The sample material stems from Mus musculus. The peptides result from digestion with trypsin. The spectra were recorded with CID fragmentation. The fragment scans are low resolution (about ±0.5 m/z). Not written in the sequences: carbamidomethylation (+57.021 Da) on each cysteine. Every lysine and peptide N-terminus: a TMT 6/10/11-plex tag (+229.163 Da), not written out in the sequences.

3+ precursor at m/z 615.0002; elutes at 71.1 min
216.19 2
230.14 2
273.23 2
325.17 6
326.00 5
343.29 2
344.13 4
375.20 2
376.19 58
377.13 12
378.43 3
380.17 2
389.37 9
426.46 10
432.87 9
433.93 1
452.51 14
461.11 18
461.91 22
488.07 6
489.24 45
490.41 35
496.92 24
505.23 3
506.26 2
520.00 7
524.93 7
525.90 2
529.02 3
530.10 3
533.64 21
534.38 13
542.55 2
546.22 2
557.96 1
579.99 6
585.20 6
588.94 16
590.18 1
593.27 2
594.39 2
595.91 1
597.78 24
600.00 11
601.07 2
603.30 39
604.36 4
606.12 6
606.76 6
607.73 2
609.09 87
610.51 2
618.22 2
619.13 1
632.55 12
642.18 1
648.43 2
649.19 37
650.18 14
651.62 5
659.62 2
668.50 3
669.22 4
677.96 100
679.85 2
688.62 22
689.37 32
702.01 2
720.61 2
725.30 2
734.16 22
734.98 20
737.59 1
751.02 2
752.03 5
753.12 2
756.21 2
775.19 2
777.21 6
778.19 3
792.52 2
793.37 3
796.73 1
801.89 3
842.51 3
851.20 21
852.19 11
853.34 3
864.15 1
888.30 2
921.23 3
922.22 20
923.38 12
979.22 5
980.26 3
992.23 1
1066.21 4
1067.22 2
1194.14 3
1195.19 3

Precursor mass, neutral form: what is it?
The expression (m/z − 1.00728) × 3 evaluates to 1841.979 Da.

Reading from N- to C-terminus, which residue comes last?
Lysine, written K.

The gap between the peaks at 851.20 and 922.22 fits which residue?
The difference is 71.02, which corresponds to alanine (A), residue mass 71.04.

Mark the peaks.
325.17 = y3^2 | 376.19 = y1 | 377.13 = y1 iso1 | 389.37 = y4^2 | 432.87 = y5^2 | 461.11 = y6^2 | 461.91 = b6^2 | 489.24 = y2 | 496.92 = y7^2 | 533.64 = b8^2 | 546.22 = y8^2 | 588.94 = b9-18^2 | 597.78 = b9^2 | 603.30 = y9^2 | 609.09 = precursor-18^3 | 649.19 = y3 | 650.18 = y3 iso1 | 677.96 = b10^2 | 734.16 = b11^2 or b4-18 | 777.21 = y4 | 778.19 = y4 iso1 | 851.20 = b5 | 852.19 = b5 iso1 | 921.23 = y6 | 922.22 = b6 | 923.38 = b6 iso1 | 979.22 = b7 | 980.26 = b7 iso1

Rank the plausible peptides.
MYDLVAGSQCLK (high, 99%)